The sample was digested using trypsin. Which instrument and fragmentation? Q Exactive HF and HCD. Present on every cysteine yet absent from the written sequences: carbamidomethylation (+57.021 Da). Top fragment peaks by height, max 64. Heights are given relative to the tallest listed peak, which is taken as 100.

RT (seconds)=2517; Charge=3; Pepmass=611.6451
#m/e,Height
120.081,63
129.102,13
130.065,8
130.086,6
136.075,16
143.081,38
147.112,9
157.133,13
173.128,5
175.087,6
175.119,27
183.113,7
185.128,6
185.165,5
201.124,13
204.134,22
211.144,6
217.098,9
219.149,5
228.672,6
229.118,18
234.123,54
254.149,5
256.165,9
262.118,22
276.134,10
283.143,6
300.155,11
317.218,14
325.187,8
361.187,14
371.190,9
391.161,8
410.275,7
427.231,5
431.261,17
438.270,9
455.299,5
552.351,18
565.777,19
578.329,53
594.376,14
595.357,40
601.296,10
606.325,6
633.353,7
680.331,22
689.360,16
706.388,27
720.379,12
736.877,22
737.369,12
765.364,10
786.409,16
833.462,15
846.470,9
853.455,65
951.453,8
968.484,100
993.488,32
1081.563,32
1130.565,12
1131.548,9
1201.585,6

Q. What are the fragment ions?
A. 175.119 -> y1 +R, 606.325 -> y5, 720.379 -> y6 +N, 833.462 -> y7 +L, 993.488 -> y8 +C, 1130.565 -> y9 +H, 565.777 -> y9^2, 1201.585 -> y10 +A, 601.296 -> y10^2, 680.331 -> y12^2 +SA, 736.877 -> y13^2 +L, 786.409 -> y14^2 +V, 262.118 -> b2 +NF, 361.187 -> b3 +V, 234.123 -> a2, 120.081 -> immonium F

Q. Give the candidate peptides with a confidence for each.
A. NFVLSAAHCLNGLNFR, 0.99

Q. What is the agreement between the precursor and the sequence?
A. The theoretical value, m/z 611.6457, yields a relative error of -0.9 ppm.

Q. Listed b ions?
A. b2 and b3.

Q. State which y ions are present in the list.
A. y1, y5, y6, y7, y8, y9, y10, y12, y13 and y14.